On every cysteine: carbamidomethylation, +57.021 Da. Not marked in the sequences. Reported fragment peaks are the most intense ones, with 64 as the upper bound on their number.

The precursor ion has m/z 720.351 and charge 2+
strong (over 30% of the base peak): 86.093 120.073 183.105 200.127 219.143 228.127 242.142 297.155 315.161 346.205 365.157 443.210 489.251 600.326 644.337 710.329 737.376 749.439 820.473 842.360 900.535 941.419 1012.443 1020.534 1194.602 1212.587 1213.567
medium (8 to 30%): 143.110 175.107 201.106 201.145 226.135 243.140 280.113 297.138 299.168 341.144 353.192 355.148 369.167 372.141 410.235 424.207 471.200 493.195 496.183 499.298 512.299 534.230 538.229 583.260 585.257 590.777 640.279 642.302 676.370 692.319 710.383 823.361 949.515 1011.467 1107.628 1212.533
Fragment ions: 842.360 y6 | 1012.443 y8 | 941.419 y7 | 315.161 b3 | 297.155 b3-H2O | 1212.587 y10 | 410.235 b4-H2O | 640.279 y4
Ranked matches:
- NLSLAVSDCFWK	99%
PTMs: only the fixed ones; Elemental formula: C65H98N16O19S; Matched intensity: 16%; Bonds covered: 6 of 11; Protein match: Dynamin-like GTPase OPA1, mitochondrial (OPA1, O60313); Protein positions: 543-554; Order taken from the database: N1-L2, S7-D8, C9-K12

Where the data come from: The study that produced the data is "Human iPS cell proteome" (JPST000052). Taxon: Homo sapiens. Enzymatic digestion was performed using trypsin. Source instrument: TripleTOF 5600.